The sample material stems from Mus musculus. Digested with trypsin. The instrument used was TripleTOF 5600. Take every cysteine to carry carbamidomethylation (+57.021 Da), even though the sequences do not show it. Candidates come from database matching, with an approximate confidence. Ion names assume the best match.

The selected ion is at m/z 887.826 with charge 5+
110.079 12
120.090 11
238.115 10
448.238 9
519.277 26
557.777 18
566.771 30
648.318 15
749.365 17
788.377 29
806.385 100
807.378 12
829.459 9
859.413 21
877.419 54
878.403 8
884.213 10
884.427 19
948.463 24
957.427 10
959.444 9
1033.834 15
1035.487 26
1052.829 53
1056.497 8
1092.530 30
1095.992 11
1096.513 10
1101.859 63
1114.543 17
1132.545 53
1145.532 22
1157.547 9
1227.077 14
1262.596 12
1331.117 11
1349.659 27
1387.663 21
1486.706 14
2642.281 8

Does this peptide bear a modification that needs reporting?
No, nothing to report.

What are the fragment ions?
y3 (448.238), y4 (519.277), y11-H2O(2+) (557.777), y11(2+) (566.771), y5 (648.318), y6 (749.365), y7-H2O (788.377), y7 (806.385), y8-H2O (859.413), y8 (877.419), parent-H2O(5+) (884.213), parent-NH3(5+) (884.427), y9 (948.463), b17(2+) (959.444), b27(3+) (1033.834), y10 (1035.487), b28(3+) (1052.829), b19(2+) (1095.992), b29(3+) (1101.859), y11-H2O (1114.543), y11 (1132.545), b20(2+) (1145.532), b21(2+) (1227.077), b22(2+) (1262.596), b23(2+) (1331.117), b12 (1349.659), b24(2+) (1387.663), b13 (1486.706)

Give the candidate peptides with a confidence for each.
VTEACTYRPSALHSTENCLVYAHLPLDGFPSAAGTEALCR (0.99)

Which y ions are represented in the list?
y3, y4, y5, y6, y7, y8, y9, y10 and y11.

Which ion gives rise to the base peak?
The signal at m/z 806.385 is annotated y7: the last 7 residues (GTEALCR), charge 1+.